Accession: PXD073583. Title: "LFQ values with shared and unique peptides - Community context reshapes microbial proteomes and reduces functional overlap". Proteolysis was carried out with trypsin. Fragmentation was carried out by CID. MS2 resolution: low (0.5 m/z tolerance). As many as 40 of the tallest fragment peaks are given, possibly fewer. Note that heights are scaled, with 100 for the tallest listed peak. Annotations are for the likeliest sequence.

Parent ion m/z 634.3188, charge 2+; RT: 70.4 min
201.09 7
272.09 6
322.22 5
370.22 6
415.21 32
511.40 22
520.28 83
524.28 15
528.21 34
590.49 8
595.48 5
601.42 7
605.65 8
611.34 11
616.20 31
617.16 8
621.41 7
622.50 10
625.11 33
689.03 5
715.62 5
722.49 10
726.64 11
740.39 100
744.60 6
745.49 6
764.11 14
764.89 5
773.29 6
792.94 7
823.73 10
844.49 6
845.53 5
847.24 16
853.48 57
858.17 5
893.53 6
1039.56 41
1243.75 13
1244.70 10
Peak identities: 322.22 (y2); 524.28 (y4); 740.39 (y6); 853.48 (y7); 1039.56 (y8); 520.28 (y8(2+)); 415.21 (b3); 528.21 (b4); 621.41 (y5-H2O); 511.40 (y8-H2O(2+)); 611.34 (b5-H2O); 201.09 (a2); 601.42 (a5); 625.11 (parent-H2O(2+))
Peptide matches:
1. DIWITDTTFR: 0.99
PTMs: none | Monoisotopic mass: 1266.6245 Da | Precursor mass error: -1.1 ppm | Share of listed intensity explained: 67% | Bonds covered: 5 of 9 | Stretches of unproven order: D1-I2, T5-D6, F9-R10